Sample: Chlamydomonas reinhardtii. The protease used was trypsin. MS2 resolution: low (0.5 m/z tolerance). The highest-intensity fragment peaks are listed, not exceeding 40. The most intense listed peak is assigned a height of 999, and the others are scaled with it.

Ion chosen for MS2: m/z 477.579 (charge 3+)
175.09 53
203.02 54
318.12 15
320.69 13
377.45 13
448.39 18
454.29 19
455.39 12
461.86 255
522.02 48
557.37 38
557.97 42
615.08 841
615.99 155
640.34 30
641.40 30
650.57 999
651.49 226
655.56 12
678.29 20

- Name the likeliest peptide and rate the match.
  MADAFAALWAVHK (99%)

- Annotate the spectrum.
  454.29 → y4
640.34 → y5
522.02 → y9++
557.37 → y10++
615.08 → y11++
650.57 → y12++
203.02 → b2
318.12 → b3
678.29 → b7
175.09 → a2

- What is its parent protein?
  Glutamate dehydrogenase (CHLRE_05g232150v5, A0A2K3DS23), residues 408 to 420.

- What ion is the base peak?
  What appears at m/z 650.57 is y12++, namely the last 12 residues (ADAFAALWAVHK), charge 2+.